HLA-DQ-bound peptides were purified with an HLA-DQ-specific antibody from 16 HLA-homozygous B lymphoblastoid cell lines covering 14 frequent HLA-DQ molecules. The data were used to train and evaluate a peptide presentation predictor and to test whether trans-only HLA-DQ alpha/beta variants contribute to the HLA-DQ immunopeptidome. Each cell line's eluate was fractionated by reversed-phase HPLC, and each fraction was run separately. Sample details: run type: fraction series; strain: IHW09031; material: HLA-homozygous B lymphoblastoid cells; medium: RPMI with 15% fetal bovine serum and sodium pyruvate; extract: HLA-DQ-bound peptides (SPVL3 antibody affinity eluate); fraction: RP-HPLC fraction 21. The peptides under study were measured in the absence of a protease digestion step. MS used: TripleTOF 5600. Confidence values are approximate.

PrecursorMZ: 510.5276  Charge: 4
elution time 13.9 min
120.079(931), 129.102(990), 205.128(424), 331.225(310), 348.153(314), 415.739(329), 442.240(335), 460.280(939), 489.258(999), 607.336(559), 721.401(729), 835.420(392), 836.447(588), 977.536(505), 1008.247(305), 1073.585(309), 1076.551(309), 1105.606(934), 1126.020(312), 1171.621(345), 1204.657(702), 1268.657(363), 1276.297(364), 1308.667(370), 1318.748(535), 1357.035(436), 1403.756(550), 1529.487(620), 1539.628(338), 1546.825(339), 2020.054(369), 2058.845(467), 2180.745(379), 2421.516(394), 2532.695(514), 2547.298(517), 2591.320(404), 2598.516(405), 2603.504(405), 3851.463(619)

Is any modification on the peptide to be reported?
Nope.

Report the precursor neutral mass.
The value is 2038.081 Da, the product of (m/z − 1.00728) and 4.

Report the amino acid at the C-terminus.
Lysine, symbol K.

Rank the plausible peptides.
KPPRDHVFQVNNFEALK [firm]

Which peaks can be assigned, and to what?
{"y3": 331.23, "y4": 460.28, "y5": 607.34, "y6": 721.40, "y7": 835.42, "y11": 1308.67, "b7^2+": 415.74, "b8": 977.54, "b8^2+": 489.26, "b9": 1105.61, "b10": 1204.66, "b11": 1318.75, "y1-18": 129.10, "FEA internal": 348.15, "imm. F": 120.08}

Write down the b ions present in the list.
b7, b8, b9, b10 and b11.

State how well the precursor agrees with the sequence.
The calculated value is m/z 510.5260, and the resulting error is +3.2 ppm.

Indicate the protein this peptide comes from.
Integrin alpha-M (ITGAM, P11215), residues 306 to 322.